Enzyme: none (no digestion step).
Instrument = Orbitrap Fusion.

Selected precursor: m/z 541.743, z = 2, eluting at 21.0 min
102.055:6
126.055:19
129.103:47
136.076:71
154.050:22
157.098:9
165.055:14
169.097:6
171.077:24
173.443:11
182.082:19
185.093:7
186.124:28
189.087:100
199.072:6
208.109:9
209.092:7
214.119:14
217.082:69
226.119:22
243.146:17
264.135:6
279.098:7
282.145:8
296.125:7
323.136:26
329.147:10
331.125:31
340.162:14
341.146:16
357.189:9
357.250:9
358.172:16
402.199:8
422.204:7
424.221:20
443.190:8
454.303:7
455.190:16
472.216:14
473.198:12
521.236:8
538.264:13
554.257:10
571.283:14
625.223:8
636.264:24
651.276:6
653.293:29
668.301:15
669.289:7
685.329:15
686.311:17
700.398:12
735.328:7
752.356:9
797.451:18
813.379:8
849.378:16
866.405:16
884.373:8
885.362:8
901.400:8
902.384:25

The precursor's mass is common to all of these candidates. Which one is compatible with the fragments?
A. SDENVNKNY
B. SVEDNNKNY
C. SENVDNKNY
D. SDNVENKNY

Answer: C, SENVDNKNY. In terms of matched b and y ions, the counts are 5 for A, 5 for B, 10 for C and 5 for D.

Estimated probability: 0.99
Annotation: 102.055 -> imm(E); 136.076 -> imm(Y); 182.082 -> y1; 186.124 -> NV-CO internal; 189.087 -> a2; 199.072 -> b2-H2O; 214.119 -> NV internal; 217.082 -> b2; 243.146 -> NK internal; 279.098 -> y2-NH3; 296.125 -> y2; 329.147 -> NVD internal; 331.125 -> b3; 357.189 -> NKN internal; 358.172 -> DNK internal; 424.221 -> y3; 443.190 -> NVDN internal; 472.216 -> DNKN internal; 521.236 -> y4-NH3; 538.264 -> y4; 636.264 -> y5-NH3; 653.293 -> y5; 735.328 -> y6-NH3; 752.356 -> y6; 849.378 -> y7-NH3; 866.405 -> y7; 884.373 -> b8-NH3; 901.400 -> b8